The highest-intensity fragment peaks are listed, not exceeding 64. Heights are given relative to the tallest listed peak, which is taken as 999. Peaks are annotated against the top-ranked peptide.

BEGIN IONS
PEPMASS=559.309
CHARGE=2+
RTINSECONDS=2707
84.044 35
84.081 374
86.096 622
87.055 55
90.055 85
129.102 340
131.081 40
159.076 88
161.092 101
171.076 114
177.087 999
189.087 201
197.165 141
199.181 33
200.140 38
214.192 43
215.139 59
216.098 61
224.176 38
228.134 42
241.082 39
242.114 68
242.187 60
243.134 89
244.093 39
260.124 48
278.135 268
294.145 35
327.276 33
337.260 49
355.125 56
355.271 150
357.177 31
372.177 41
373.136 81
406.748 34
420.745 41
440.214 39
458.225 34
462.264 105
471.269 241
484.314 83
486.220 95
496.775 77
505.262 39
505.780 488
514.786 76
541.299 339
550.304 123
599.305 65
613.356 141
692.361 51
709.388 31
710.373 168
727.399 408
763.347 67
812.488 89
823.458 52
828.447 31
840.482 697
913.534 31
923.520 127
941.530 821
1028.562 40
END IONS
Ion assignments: immonium E-H2O (84.044); immonium K-NH3 (84.081); immonium L/I (86.096); immonium N (87.055); y1 (90.055); y2-H2O (159.076); int TS-CO (161.092); int TS-H2O (171.076); y2 (177.087); int TS (189.087); int NI-CO (200.140); a2 (214.192); int IT (215.139); int EN-CO (216.098); b2-H2O (224.176); int NI (228.134); b2 (242.187); int IE (243.134); int EN (244.093); y3-H2O (260.124); y3 (278.135); a3 (327.276); b3-H2O (337.260); int EEN-H2O (355.125); b3 (355.271); int ENI (357.177); int IEE (372.177); int EEN (373.136); b7^2+ (420.745); int ENIT (458.225); b8-H2O^2+ (462.264); b8^2+ (471.269); b4 (484.314); int IEEN (486.220); y5 (505.262); b9-H2O^2+ (505.780); b9^2+ (514.786); prec-H2O^2+ (550.304); b5 (613.356); b6-H2O (709.388); b6-NH3 (710.373); b6 (727.399); y7 (763.347); a7 (812.488); b7-NH3 (823.458); b7 (840.482); a8 (913.534); b8-H2O (923.520); b8 (941.530); b9 (1028.562)
Best candidate: KIIEENITSA [0.99]
Molecular formula: C48H84N12O18
Calculated mass: 1116.6027 Da
Bonds covered: 8 of 9
Source protein: SRSF protein kinase 2 (SRPK2, P78362)
Neutral mass: 1116.603 Da
Residues whose order the peaks leave open: K1-I2

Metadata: The biological material was derived from Homo sapiens. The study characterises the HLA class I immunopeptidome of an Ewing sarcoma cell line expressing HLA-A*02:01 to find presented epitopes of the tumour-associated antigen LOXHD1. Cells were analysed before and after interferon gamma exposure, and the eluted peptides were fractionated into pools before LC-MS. Experimental condition: run type: fraction series; strain: SK-N-MC expressing HLA-A*02:01; material: cells; health: Ewing sarcoma; treatment: interferon gamma; dose: 100 IU/mL; time: 24 h; extract: HLA class I peptides (bb7.2 immunoprecipitation); fraction: 4. Proteolytic digestion was not part of the sample preparation. Tandem mass spectra were obtained on Orbitrap Fusion by means of HCD fragmentation.